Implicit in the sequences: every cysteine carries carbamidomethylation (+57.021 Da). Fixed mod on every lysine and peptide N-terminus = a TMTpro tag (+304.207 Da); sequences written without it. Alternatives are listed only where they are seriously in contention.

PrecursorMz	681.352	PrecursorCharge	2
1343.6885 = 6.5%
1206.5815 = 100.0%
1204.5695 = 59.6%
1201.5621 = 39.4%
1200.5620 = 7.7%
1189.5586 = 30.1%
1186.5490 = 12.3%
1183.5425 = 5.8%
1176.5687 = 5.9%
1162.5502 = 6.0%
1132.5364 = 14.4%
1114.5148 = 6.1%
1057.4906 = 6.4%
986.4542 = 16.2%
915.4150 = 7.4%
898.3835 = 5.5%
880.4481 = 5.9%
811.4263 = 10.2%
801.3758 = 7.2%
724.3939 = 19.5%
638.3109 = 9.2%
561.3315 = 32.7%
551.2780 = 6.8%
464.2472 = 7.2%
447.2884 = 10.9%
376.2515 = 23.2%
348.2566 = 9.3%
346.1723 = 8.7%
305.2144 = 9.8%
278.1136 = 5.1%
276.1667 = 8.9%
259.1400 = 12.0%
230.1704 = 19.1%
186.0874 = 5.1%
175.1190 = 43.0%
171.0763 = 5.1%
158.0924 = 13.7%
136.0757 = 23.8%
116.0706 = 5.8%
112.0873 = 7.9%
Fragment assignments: y1 = 175.1190; y2 = 276.1667; y4 = 464.2472; y5 = 551.2780; y6 = 638.3109; y7 = 801.3758; y8 = 915.4150; y9 = 986.4542; b1 = 376.2515; b2 = 447.2884; b3 = 561.3315; b4 = 724.3939; b5 = 811.4263; y1-17 = 158.0924; y2-17 = 259.1400; y3-17 = 346.1723; y8-17 = 898.3835; b6-18 = 880.4481; a1 = 348.2566; int. AN = 186.0874; int. NY = 278.1136; immonium R-17 = 112.0873; immonium Y = 136.0757; intact tag = 305.2144
Candidates:
1) AANYSSTSTR | very high, 99%
From protein: Transmembrane protein 43 (TMEM43, Q9BTV4)
Location: 2-11
Species: Homo sapiens
Order taken from the database: T7-S8

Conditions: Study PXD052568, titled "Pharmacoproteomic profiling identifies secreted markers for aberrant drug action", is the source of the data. Origin (species): Homo sapiens. Sample conditions: strain: HepaRG. The peptides come from proteins digested with trypsin.